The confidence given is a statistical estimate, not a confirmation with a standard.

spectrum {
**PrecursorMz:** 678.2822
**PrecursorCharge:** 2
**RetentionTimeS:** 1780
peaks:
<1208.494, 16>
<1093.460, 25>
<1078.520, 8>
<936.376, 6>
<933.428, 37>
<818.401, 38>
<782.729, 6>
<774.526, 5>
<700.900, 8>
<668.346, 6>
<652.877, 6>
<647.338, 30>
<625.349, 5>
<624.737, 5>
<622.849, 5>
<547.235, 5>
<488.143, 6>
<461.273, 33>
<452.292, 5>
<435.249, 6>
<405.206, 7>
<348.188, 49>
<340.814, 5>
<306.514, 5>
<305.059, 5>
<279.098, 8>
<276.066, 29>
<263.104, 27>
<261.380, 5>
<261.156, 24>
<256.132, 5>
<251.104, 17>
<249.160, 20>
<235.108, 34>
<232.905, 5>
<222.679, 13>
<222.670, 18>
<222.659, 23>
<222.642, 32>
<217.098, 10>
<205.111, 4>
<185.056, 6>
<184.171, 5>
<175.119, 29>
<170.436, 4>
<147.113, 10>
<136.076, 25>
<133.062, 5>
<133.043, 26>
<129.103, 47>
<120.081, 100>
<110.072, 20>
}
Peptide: FDC(cam)DGNGELSNK (confidence 0.99)
Elemental formula: C54H82N16O23S; Share of listed intensity explained: 60%; Cleavages seen: 9 of 11; Taxon: Homo sapiens; Observed mass: 1354.550 Da
Identified fragments:
- imm(F), 120.081
- y1-H2O, 129.103
- imm(C(cam)), 133.043
- y1, 147.113
- a2, 235.108
- y2, 261.156
- b2, 263.104
- internal DC(cam), 276.066
- y3, 348.188
- y4, 461.273
- y10^2, 547.235
- y6, 647.338
- y8, 818.401
- y9, 933.428
- y10, 1093.460
- y11, 1208.494

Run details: The sample originates from Homo sapiens. Recorded for this sample: material: bladder tissue; method: LC-MS/MS, Q Exactive HF. Spectra were acquired by HCD fragmentation.